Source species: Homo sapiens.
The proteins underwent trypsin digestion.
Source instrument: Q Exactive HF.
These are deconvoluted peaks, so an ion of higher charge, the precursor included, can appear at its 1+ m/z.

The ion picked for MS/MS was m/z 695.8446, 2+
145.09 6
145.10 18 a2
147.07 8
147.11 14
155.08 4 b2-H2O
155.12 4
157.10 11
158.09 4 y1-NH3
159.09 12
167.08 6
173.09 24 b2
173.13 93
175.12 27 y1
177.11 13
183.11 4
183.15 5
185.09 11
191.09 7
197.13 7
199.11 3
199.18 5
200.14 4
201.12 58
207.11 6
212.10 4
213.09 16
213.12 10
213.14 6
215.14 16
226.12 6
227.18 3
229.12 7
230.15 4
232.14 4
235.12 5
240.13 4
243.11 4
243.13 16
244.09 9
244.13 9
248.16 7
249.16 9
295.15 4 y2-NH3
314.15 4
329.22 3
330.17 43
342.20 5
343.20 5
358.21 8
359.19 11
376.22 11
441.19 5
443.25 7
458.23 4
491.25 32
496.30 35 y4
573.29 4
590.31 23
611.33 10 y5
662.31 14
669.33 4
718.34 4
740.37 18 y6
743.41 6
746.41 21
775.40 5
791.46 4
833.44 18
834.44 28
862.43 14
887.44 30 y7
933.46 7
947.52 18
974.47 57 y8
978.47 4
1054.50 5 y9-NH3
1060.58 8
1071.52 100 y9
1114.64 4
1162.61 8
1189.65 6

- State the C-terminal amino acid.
  Arginine (R)

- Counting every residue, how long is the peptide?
  Peptide length = 12 residues.

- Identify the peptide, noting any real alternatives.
  TAFPSFEDALHR - 0.90

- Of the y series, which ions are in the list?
  y1, y4, y5, y6, y7, y8 and y9.